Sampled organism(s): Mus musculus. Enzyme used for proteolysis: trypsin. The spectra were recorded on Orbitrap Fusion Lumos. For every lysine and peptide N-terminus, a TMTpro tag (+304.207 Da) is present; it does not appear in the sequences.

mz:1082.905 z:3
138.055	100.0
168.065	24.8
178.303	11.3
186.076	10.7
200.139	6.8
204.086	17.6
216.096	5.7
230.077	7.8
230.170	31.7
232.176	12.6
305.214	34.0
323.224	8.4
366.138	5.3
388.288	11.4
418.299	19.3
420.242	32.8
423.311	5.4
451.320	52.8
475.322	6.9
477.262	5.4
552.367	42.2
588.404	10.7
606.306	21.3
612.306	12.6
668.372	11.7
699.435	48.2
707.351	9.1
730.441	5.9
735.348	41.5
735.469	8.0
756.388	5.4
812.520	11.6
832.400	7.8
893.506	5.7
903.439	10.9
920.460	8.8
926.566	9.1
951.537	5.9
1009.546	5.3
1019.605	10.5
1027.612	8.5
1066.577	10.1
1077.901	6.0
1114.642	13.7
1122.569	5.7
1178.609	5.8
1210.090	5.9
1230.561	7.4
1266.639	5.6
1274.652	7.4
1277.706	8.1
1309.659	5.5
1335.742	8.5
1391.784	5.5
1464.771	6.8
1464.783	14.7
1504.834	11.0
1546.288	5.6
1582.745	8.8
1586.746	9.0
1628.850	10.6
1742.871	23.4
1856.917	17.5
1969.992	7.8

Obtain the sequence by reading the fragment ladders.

Precursor m/z 1082.905 at 3+ works out to 3245.693 Da neutral mass.

Start at 19.018 (water plus a proton) and follow the y series from the C-terminus:
y1 451.320: +432.302 = K(+304.21)
y2 552.367: +101.047 = T
y3 699.435: +147.068 = F
y4 812.520: +113.085 = L/I
y5 926.566: +114.046 = N
y6 1027.612: +101.046 = T
y7 1114.642: +87.030 = S
y8 1277.706: +163.064 = Y
y10 1504.834: +227.128 = a gap that may be A + R, or L/I + N, or Q + V (this step gives no order)
From the last y ion to the whole peptide (MH+): 1741.87 = unidentified residues

b series | from N-terminus | start H+ (1.007):
b1 420.242: +419.235 = D with the terminal +304.21
b2 477.262: +57.020 = G
b3 606.306: +129.044 = E
b4 735.348: +129.042 = E
b5 832.400: +97.052 = P
b6 903.439: +71.039 = A
b7 1335.742: +432.303 = K(+304.21)
b8 1464.783: +129.041 = E
b10 1742.871: +278.088 = a gap that may be D + Y, or M + M(+15.99) (this step gives no order)
b11 1856.917: +114.046 = N
b12 1969.992: +113.075 = L/I

So far the sequence reads DGEEPAKE[278.088]NLYSTNLFTK, with masses in place of the unread parts. Each L may be isoleucine.

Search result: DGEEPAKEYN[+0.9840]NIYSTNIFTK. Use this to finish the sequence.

278.088: YN[+0.9840], 278.090 by calculation
Calculated mass 3245.691 Da; observed 3245.693 Da.

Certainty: good, 95%
Annotation:
216.096	internal TN
230.077	internal N[+0.9840]N
305.214	tag ion
420.242	b1
451.320	y1
477.262	b2
552.367	y2
606.306	b3
668.372	b7++
699.435	y3
707.351	a4
730.441	internal EPAK
735.348	b4
812.520	y4
832.400	b5
893.506	internal PAKEY
903.439	b6
926.566	y5
1027.612	y6
1114.642	y7
1277.706	y8
1335.742	b7
1464.783	b8
1504.834	y10
1742.871	b10
1856.917	b11
1969.992	b12